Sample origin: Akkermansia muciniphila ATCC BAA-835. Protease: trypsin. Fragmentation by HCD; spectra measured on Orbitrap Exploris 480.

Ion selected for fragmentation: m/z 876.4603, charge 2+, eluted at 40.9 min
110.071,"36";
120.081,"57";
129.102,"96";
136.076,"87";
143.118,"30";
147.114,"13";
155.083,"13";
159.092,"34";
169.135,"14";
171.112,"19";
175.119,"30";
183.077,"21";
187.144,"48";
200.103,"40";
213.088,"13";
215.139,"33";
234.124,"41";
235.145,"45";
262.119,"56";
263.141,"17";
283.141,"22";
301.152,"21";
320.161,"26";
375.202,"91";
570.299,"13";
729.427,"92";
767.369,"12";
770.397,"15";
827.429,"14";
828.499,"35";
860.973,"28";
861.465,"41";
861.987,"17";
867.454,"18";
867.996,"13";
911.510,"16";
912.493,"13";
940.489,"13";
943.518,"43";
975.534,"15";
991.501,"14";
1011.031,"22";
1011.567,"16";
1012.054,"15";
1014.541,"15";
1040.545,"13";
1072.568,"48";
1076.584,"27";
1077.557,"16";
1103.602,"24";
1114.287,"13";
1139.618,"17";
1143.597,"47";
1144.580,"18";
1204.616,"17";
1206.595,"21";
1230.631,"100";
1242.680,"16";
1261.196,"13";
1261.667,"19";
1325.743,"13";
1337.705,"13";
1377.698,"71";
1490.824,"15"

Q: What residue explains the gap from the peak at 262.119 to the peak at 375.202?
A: Observed difference: 113.083. Matching residue: leucine or isoleucine (L/I). Residue mass: 113.084.

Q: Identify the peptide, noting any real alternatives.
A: NFLFSAEDVPTLATAR
ID confidence: 0.90
Runners-up: none

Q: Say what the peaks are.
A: 1230.63 y12, 729.43 y7, 375.20 b3, 1377.70 y13, 120.08 Imm-F, 262.12 b2, 1072.57 y10, 1143.60 y11, 943.52 y9, 234.12 a2, 828.50 y8, 175.12 y1, 867.45 precursor-H2O^2

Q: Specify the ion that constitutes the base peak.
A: Identity of m/z 1230.631: y12 - the last 12 residues (SAEDVPTLATAR), charge 1+.

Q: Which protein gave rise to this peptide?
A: D,D-heptose 1,7-bisphosphate phosphatase (Amuc_0413, B2UND9), residues 142 to 157.

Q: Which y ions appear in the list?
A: y1, y7, y8, y9, y10, y11, y12 and y13.

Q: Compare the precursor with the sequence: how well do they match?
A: The theoretical m/z is 876.4518, which gives an error of +9.7 ppm.